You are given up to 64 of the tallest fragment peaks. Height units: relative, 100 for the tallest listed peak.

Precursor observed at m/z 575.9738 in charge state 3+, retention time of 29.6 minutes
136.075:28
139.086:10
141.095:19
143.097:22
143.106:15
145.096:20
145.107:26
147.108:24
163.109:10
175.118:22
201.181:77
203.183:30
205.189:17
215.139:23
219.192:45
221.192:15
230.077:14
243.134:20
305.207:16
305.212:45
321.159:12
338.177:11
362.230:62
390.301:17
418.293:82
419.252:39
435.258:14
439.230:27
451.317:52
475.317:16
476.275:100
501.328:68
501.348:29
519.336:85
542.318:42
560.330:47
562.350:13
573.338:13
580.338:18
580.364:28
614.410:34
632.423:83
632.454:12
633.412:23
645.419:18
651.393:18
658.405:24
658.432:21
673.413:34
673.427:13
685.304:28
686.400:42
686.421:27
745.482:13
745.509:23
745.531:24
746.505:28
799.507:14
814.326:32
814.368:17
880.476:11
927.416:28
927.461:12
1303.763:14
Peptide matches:
#1 [+304.2054]-NGPLILEMDTYR - 0.50
#2 [+304.2054]-NGPIILEMDTYR - 0.50
Measured neutral mass: 1724.900 Da
What each peak is, assuming the first: 175.118 y1, 338.177 y2, 439.230 y3, 685.304 y5, 814.326 y6, 927.416 y7, 419.252 b1, 476.275 b2, 573.338 b3, 686.421 b4, 799.507 b5, 321.159 y2-NH3, 136.075 imm Y, 305.212 tag ion

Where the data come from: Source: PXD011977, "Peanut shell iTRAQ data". Organism: Arachis hypogaea. Sample conditions: run type: fraction series; material: shell; extract: high-pH reversed-phase peptide fraction; itraq channels: mixed treatment conditions. Peptides were generated by digestion with trypsin. Instrument = TripleTOF 5600.